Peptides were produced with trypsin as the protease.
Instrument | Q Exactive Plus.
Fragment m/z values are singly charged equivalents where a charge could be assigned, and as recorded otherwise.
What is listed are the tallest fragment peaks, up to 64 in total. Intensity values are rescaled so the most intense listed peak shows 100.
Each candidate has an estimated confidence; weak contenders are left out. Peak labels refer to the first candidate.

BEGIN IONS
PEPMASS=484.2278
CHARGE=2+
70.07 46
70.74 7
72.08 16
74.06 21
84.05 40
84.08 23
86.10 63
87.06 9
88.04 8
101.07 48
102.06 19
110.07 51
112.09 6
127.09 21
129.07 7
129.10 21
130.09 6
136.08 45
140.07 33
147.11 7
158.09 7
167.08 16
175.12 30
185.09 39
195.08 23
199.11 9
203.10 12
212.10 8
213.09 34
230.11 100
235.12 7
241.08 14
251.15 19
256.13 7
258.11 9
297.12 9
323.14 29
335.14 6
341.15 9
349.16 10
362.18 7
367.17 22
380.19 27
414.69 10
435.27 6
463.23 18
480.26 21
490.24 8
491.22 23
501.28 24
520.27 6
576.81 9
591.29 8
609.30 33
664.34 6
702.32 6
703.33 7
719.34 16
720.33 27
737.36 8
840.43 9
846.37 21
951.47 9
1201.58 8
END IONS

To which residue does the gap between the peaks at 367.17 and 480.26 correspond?
Spacing 113.09 -> leucine or isoleucine (L/I), residue mass 113.08.

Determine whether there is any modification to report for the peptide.
No, there is none to report.

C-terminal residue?
That is asparagine (N).

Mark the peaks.
m/z 230.11: y2
m/z 367.17: y3
m/z 480.26: y4
m/z 609.30: y5
m/z 737.36: y6
m/z 212.10: y2-H2O
m/z 349.16: y3-H2O
m/z 463.23: y4-NH3
m/z 591.29: y5-H2O
m/z 719.34: y6-H2O
m/z 213.09: b2-H2O
m/z 341.15: b3-H2O
m/z 720.33: b6-H2O
m/z 102.06: a1
m/z 203.10: a2
m/z 362.18: internal-ELH-H2O
m/z 380.19: internal-ELH
m/z 70.07: P immonium
m/z 74.06: T immonium
m/z 84.05: E-H2O immonium
m/z 86.10: L/I immonium
m/z 87.06: N immonium
m/z 101.07: Q immonium
m/z 110.07: H immonium

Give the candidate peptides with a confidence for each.
  ETQELHPN (confidence 99%)

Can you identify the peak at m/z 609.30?
m/z 609.30 corresponds to y5, i.e. the last 5 residues (ELHPN), charge 1+.

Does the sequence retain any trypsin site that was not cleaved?
None present.